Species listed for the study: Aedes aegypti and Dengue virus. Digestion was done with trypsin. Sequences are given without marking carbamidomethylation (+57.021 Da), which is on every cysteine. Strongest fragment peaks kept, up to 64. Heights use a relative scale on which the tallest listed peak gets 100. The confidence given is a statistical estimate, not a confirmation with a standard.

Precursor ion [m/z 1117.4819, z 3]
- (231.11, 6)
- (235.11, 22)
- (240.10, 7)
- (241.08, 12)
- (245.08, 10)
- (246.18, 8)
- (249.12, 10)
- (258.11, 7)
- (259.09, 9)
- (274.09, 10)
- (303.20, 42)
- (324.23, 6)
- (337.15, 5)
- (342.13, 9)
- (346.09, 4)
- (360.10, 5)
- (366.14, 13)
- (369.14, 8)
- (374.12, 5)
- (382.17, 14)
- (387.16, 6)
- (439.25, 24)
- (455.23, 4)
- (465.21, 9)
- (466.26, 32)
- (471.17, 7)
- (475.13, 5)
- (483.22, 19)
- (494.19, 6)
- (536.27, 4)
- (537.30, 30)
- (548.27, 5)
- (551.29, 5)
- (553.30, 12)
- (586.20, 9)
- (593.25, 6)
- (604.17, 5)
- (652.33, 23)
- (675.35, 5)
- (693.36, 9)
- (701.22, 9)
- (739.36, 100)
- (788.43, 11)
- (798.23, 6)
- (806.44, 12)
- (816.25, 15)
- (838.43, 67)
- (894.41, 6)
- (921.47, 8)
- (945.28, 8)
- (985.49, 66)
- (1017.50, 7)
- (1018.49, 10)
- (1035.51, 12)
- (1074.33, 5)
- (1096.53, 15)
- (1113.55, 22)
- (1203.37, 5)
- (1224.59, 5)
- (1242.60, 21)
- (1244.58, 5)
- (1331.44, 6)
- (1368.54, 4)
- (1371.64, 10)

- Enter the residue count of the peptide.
  Number of residues: 29.

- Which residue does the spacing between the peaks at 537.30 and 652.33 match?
  The difference is 115.03, which corresponds to aspartate (D), residue mass 115.03.

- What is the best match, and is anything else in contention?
  YAFTPLLDNPEDEDDDEEEQFVSDAYGVK, 0.99

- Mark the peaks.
  b2	235.11
int(EQ-H2O)	240.10
int(EE-H2O)	241.08
int(ED)	245.08
y2	246.18
int(FT)	249.12
int(EQ)	258.11
int(EE)	259.09
y3	303.20
int(PLL)	324.23
int(PED)	342.13
int(DDD)	346.09
int(DED)	360.10
int(EDE)	374.12
b3	382.17
int(PLLD)	439.25
a4	455.23
b4-H2O	465.21
y4	466.26
int(PEDE)	471.17
int(DEDD)	475.13
b4	483.22
y5	537.30
y10-H2O++	548.27
int(PLLDN)	553.30
int(PEDED)	586.20
y6	652.33
b6-H2O	675.35
b6	693.36
int(PEDEDD)	701.22
y7	739.36
b7-H2O	788.43
b7	806.44
y8	838.43
b8	921.47
y9	985.49
b9-H2O	1017.50
b9-NH3	1018.49
b9	1035.51
y10-NH3	1096.53
y10	1113.55
y11-H2O	1224.59
y11	1242.60
b11-NH3	1244.58
y12	1371.64

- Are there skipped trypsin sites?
  No missed sites.

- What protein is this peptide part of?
  AAEL002694-PA (AAEL801162, A0A1S4F2H7, Aedes aegypti), residues 436 to 464; number of other genes with the same peptide: 1.